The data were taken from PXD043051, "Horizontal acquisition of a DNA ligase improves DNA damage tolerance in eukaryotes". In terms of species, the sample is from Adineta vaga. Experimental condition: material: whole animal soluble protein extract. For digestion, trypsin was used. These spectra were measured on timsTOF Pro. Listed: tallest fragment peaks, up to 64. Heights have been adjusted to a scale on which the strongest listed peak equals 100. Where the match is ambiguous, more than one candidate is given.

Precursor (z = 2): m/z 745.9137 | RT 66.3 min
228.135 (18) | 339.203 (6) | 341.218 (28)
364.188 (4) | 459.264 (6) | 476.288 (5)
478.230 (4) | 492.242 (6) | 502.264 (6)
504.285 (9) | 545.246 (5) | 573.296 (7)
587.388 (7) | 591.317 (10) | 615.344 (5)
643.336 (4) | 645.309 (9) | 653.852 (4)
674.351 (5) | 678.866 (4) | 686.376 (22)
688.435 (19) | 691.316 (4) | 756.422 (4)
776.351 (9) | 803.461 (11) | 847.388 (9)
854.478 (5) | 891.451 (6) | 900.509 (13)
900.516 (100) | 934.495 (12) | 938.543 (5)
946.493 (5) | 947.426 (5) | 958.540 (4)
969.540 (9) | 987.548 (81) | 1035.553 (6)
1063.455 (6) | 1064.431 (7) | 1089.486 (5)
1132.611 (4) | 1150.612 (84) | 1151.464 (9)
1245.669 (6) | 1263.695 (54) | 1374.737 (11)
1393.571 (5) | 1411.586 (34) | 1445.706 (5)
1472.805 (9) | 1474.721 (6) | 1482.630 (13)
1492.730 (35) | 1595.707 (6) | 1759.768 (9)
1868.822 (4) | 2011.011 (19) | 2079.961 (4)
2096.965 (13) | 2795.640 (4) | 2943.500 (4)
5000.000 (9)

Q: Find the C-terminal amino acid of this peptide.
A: It is arginine (R).

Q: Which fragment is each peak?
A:
y5 587.388
y6 +T 688.435
y7 +D 803.461
y8 +P 900.516
y9 +S 987.548
y10 +Y 1150.612
y11 +I 1263.695
b2 +VQ 228.135
b3 +I 341.218
b4 +Y 504.285
b5 +S 591.317
y9-H2O 969.540
y10-H2O 1132.611
y12-NH3 1374.737
a4 476.288
int. IYS 364.188
int. QIYS 492.242

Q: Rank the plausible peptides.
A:
1. VQIYSPDTLSLVR (very high)

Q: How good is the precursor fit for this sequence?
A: The error is -0.8 ppm relative to the theoretical m/z of 745.9143.

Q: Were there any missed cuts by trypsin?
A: Zero.